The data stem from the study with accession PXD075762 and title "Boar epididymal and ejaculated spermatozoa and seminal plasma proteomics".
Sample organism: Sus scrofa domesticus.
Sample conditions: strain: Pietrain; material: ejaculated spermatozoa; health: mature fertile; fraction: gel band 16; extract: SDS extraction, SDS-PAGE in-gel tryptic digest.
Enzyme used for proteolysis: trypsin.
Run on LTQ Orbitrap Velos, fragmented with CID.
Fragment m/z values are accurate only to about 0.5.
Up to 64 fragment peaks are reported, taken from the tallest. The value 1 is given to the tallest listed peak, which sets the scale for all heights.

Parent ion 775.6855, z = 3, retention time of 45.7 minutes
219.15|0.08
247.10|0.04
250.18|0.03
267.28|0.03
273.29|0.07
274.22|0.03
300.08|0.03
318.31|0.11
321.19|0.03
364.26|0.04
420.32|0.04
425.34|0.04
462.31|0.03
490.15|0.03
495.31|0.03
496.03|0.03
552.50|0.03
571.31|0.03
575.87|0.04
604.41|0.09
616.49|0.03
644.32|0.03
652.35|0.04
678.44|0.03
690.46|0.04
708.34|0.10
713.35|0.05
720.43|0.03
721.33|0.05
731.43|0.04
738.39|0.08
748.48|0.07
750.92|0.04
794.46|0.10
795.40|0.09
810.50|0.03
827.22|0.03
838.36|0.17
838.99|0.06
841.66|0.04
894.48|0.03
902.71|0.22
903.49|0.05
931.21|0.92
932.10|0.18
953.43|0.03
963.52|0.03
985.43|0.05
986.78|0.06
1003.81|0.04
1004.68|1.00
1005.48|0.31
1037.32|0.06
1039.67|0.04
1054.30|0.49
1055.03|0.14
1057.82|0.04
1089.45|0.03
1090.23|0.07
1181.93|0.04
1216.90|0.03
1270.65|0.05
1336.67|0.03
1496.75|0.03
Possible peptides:
  FAVFGESSSSGTEMNNK(cam)NFSK, low
  FAVFGESSSSGTEM(cam)NNKNFSK, very low
  FAVFGESSSSGTE(cam)MNNKNFSK, very low
Precursor neutral mass: 2324.035 Da
Peak assignments (top candidate):
- y18++, 1004.68
- y17++, 931.21
- y19++, 1054.30
- y16++, 902.71
- y15++, 838.36
- b3, 318.31
- y6, 794.46
- b2, 219.15
- b7, 738.39
- y13++, 750.92
- y8, 1039.67
- y3-NH3, 364.26
- y4, 495.31
- y20++, 1089.45
- b7-H2O, 720.43
- b9-H2O, 894.48